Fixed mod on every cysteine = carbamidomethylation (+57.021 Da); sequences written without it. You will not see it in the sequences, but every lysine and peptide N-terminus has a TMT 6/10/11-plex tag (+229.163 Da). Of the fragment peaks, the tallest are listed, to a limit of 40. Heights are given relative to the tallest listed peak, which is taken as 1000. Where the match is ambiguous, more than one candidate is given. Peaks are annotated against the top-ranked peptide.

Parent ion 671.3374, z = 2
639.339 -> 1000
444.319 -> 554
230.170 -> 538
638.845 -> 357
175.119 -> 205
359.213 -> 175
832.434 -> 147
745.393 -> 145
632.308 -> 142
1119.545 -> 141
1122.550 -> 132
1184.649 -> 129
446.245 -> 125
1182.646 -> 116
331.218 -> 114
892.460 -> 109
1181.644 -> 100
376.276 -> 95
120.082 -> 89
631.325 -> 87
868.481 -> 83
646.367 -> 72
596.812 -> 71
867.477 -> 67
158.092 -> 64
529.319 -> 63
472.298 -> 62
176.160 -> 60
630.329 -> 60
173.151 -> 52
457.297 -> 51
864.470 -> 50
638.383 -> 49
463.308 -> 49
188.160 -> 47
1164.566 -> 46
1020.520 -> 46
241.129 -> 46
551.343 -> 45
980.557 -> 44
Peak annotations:
immonium F 120.08
y1-NH3 158.09
y1 175.12
tag ion 230.17
b1 331.22
b2 446.25
b4 632.31
prec-CH4SO^2+ 639.34
y5-CH4SO 646.37
b5 745.39
y7-CH4SO 832.43
a6 864.47
b6 892.46
b7 1020.52
Rank 1: TN(deam)GEIFQM(ox)R
Confidence: 99%
Mods: deamidation on N2 and oxidation on M8
Theoretical neutral mass: 1340.6597 Da
Intensity explained: 51%
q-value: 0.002
Residues whose order the peaks leave open: G3-E4

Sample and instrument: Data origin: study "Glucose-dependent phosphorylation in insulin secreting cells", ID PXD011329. Derived from Rattus norvegicus. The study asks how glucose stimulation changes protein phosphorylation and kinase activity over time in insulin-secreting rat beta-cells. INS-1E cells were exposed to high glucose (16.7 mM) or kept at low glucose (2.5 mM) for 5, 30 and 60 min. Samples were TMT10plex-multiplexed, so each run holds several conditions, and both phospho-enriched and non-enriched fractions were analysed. Recorded for this sample: strain: INS-1E; material: cell lysate; medium: Krebs-Ringer bicarbonate HEPES buffer; multiplexed conditions: high glucose 16.7 mM and low glucose 2.5 mM at 5, 30 and 60 min. The digestion used trypsin. Acquisition instrument: LTQ Orbitrap Elite.